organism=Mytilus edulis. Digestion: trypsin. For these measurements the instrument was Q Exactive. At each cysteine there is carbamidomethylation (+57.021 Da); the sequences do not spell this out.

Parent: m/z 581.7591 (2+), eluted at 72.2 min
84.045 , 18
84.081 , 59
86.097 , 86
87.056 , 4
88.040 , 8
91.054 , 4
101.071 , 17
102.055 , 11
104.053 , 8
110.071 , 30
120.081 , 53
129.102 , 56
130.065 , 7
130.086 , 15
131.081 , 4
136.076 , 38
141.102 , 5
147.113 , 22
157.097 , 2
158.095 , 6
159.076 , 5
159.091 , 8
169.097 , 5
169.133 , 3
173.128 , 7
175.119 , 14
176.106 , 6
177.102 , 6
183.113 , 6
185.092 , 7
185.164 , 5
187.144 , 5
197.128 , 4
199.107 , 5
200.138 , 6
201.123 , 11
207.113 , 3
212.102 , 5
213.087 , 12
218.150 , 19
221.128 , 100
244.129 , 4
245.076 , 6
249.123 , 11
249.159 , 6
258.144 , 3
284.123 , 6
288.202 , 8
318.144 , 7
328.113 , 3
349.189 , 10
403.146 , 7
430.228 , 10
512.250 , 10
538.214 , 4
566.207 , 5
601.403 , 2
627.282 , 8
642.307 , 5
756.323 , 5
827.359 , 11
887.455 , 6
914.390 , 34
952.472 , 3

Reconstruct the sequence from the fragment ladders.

The neutral mass is 1161.504 Da for the 2+ precursor at m/z 581.7591.

y series, C-terminal residue first, counted from water plus a proton (19.018):
y1 147.113: +128.095 = K
y2 218.150: +71.037 = A
y3 349.189: +131.039 = M
y4 512.250: +163.061 = Y
y5 627.282: +115.032 = D
y6 756.323: +129.041 = E
y7 827.359: +71.036 = A
y8 914.390: +87.031 = S
What is left from the last y ion to MH+: 248.12 = perhaps F + T (order unknown)

Reading, N- to C-terminus: [248.12 Da]SAEDYMAK (unresolved stretches are given as masses).

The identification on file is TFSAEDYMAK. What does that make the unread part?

Gap 248.12 -> TF (248.116)
The peptide's calculated mass is 1161.501 Da.

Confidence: 99%
Identified fragments: 147.113 = y1 +K, 218.150 = y2 +A, 349.189 = y3 +M, 512.250 = y4 +Y, 627.282 = y5 +D, 756.323 = y6 +E, 827.359 = y7 +A, 914.390 = y8 +S, 249.123 = b2 +TF, 129.102 = y1-H2O, 130.086 = y1-NH3, 200.138 = y2-H2O, 201.123 = y2-NH3, 318.144 = b3-H2O, 221.128 = a2, 131.081 = int SA-CO, 159.076 = int SA, 245.076 = int ED, 403.146 = int SAED, 84.045 = imm(E-H2O), 84.081 = imm(K-NH3), 88.040 = imm(D), 102.055 = imm(E), 104.053 = imm(M), 120.081 = imm(F), 136.076 = imm(Y)